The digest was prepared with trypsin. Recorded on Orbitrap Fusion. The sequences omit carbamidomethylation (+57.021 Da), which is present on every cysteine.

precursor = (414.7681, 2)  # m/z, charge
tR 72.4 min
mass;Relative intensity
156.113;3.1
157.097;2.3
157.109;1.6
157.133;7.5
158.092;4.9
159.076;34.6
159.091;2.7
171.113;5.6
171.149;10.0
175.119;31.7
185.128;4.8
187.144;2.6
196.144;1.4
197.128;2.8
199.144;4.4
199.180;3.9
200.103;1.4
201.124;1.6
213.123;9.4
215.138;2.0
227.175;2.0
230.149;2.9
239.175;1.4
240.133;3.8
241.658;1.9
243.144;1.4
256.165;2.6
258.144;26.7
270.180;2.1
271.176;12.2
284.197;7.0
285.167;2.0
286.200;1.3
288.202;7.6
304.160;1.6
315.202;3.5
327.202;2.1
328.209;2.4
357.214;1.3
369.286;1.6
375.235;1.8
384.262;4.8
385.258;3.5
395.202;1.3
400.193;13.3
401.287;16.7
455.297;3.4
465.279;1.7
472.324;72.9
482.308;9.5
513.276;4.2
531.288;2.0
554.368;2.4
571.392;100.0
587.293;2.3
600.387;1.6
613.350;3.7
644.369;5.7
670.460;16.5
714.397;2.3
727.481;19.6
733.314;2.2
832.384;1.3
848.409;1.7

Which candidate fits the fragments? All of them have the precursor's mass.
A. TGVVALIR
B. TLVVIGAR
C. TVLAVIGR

Option: A; peptide: TGVVALIR.

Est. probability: 99%
Peak annotations: {"y5": 571.392, "y4": 472.324, "b2": 159.076, "y1": 175.119, "b3": 258.144, "y7": 727.481, "y3": 401.287, "y6": 670.460, "y2-NH3": 271.176, "int. VV-CO": 171.149, "y2": 288.202, "int. AL-CO": 157.133, "int. VAL": 284.197, "int. VA": 171.113, "y1-NH3": 158.092, "y3-NH3": 384.262, "int. AL": 185.128, "int. VV": 199.144, "int. LI-CO": 199.180, "b3-H2O": 240.133, "y4-NH3": 455.297, "a3": 230.149, "int. GVV": 256.165, "y5-NH3": 554.368, "int. GV": 157.097, "int. GVVA": 327.202, "int. VVA": 270.180, "int. LI": 227.175, "y1-H2O": 157.109, "b4": 357.214, "y5^2": 286.200}
Likely also present: LTMPPLR/2 at m/z 414.24, with b2 215.138, y3 385.258, y4 482.308, y5 613.350, y6 714.397